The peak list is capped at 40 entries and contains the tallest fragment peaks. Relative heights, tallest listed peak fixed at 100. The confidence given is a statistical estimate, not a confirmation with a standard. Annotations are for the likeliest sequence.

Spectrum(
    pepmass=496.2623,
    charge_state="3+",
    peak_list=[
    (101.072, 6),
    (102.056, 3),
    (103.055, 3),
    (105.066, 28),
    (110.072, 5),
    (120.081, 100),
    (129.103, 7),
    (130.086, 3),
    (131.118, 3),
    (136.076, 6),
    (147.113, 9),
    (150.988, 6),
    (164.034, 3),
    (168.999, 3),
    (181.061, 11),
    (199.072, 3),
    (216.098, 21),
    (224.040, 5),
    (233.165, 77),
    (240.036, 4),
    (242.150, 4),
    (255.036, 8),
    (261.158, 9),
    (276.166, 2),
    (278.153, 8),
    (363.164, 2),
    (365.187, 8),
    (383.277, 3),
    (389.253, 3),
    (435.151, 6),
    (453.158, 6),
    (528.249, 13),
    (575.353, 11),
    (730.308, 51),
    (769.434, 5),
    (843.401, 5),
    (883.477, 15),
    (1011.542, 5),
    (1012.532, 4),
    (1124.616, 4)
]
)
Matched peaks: imm. F 120.081 | b2 216.098 | y8 883.477 | y5 575.353 | imm. Q 101.072 | y9 1011.542 | y7 769.434 | imm. H 110.072 | y10 1124.616 | y3 389.253 | b2-NH3 199.072 | y2 276.166 | b3 363.164
Call: SQFLQNGHSVLSR[Methyl] (high, 90%)
Elemental formula: C64H103N21O20; Calculated mass: 1485.7688 Da; Precursor error: -2.5 ppm; Matched intensity: 38%; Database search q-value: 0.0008; Source protein: Leucine dehydrogenase (yqiT, P54531); Protein positions: 351-363; Species: Bacillus subtilis; Precursor neutral mass: 1485.765 Da

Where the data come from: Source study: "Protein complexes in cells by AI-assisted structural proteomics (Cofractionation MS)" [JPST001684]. The sample is from Bacillus subtilis subsp. subtilis str. 168. Conditions of this sample: strain: 168. Protease: trypsin. For these measurements the instrument was Q Exactive.